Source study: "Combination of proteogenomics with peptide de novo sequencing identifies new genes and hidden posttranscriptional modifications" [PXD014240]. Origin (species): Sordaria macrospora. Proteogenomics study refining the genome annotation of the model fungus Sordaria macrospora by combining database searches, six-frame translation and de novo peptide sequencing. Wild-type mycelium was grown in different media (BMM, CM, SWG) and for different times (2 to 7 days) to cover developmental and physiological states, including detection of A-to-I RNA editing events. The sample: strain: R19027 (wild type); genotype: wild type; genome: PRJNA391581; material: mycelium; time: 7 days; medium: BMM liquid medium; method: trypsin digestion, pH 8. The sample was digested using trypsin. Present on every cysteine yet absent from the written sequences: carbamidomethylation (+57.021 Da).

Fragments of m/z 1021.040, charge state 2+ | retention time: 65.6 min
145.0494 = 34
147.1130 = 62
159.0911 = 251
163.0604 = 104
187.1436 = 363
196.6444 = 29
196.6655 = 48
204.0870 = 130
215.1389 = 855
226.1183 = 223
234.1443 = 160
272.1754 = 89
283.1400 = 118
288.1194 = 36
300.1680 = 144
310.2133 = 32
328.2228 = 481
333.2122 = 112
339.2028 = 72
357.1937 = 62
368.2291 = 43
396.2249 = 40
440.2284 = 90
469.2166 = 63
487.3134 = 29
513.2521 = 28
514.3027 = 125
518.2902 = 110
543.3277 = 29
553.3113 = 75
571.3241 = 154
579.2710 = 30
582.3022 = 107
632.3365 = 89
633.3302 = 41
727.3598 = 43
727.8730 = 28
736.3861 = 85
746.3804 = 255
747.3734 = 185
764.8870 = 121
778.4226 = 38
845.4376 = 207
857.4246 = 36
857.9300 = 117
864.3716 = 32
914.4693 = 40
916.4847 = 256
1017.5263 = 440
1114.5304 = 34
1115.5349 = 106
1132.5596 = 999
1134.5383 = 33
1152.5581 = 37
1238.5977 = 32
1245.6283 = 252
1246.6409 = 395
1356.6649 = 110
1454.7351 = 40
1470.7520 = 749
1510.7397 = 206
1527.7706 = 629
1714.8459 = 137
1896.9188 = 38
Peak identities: [(1132.5596, "y11"), (215.1389, "b2"), (1470.7520, "y14"), (1527.7706, "y15"), (328.2228, "b3"), (1017.5263, "y10"), (187.1436, "a2"), (916.4847, "y9"), (746.3804, "y7"), (1245.6283, "y12"), (159.0911, "imm. W"), (226.1183, "int PQ"), (845.4376, "y8"), (1510.7397, "y15-NH3"), (234.1443, "y2"), (571.3241, "b5"), (300.1680, "int LW"), (514.3027, "b4"), (283.1400, "int GPQ"), (333.2122, "y3"), (518.2902, "y5"), (1356.6649, "y13-NH3"), (1115.5349, "y11-NH3"), (632.3365, "y6"), (272.1754, "int LW-CO"), (553.3113, "b5-H2O"), (339.2028, "int PQL"), (469.2166, "int WGPQ"), (147.1130, "y1"), (357.1937, "int LWG"), (727.3598, "y14-NH3²⁺"), (396.2249, "int GPQL"), (778.4226, "b7-H2O"), (857.4246, "y16²⁺"), (288.1194, "int N[Deamidated]TA"), (310.2133, "b3-H2O"), (543.3277, "a5")]
Best candidate: TILWGPQLN[Deamidated]TAVNNGQVSK
P(correct): 99%
Competing matches: none in contention
Modified residues: deamidation on N9 | Molecular formula: C90H145N25O29 | Intensity explained: 80% | Bonds covered: 15 of 18 | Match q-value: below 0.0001 | Precursor neutral mass: 2040.065 Da